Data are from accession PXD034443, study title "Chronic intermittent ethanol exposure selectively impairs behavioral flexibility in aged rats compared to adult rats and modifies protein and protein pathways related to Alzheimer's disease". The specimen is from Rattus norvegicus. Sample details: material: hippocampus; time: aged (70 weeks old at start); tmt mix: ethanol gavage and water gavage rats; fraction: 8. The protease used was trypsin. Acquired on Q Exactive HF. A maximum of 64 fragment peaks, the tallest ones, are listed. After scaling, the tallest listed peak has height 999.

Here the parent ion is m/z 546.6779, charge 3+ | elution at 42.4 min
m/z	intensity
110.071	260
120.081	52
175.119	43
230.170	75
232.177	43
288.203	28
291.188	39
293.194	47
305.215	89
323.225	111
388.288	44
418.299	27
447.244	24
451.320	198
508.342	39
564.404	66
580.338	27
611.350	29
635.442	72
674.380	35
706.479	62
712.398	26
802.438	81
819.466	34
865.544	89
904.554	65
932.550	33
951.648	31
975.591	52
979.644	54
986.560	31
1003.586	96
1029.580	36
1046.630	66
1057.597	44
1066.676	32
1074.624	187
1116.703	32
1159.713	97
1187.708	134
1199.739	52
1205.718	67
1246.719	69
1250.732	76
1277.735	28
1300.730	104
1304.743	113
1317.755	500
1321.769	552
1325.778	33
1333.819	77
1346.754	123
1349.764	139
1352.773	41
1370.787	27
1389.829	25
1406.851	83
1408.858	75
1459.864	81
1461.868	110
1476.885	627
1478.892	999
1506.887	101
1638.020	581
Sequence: [TMTpro]-TREQLAALK[TMTpro] [0.90]
Chemical formula: C60[13C]14H130N16[15N]4O20
Theoretical neutral mass: 1637.0121 Da
Explained intensity: 28%
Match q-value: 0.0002
Protein's organism: Rattus norvegicus
Residues whose order the peaks leave open: T1-Q4
Identified fragments: 305.215 [tag ion] | 451.320 [y1] | 564.404 [y2] | 635.442 [y3] | 674.380 [b3-NH3] | 706.479 [y4] | 802.438 [b4-NH3] | 819.466 [b4] | 904.554 [a5] | 932.550 [b5] | 975.591 [a6] | 986.560 [b6-NH3] | 1003.586 [b6] | 1046.630 [a7] | 1057.597 [b7-NH3] | 1074.624 [b7] | 1159.713 [a8] | 1187.708 [b8] | 1638.020 [p]